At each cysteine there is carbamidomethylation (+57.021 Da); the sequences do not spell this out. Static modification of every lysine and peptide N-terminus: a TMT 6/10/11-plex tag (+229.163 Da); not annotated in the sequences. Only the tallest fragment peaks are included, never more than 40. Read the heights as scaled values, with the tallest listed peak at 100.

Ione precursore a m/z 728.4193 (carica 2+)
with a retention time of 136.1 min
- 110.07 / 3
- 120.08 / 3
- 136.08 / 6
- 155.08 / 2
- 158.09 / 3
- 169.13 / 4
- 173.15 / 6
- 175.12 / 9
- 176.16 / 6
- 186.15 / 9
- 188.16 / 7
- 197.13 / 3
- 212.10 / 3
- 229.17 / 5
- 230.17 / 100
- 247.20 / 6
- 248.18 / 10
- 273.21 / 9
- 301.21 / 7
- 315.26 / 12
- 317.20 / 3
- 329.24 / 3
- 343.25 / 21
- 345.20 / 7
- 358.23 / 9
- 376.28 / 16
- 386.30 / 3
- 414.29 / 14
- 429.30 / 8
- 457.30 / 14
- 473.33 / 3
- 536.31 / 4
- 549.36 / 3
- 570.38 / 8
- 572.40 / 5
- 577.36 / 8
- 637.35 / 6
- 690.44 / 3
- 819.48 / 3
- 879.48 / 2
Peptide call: LAYLETCK
Reliability: confident, 99%
Calculated mass: 1454.8209 Da; Precursor error: +2.2 ppm; Matched intensity: 57%; Bonds covered: 7 of 7; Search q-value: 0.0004; Taxon: Emiliania huxleyi; Precursor neutral mass: 1454.824 Da; Order not shown by the fragments: none
Explained peaks:
mz,ion
136.08,imm Y
230.17,intact tag
315.26,a1
343.25,b1
376.28,y1
386.30,a2
414.29,b2
536.31,y2
549.36,a3
577.36,b3
637.35,y3
690.44,b4
819.48,b5
879.48,y5

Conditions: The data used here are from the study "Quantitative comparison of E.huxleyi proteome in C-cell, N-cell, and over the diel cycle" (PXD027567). The specimen is from Emiliania huxleyi. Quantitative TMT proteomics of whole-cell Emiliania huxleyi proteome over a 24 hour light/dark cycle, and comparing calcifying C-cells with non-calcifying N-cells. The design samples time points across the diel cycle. Enzyme used for proteolysis: trypsin. Fragmentation by HCD; spectra measured on Q Exactive HF.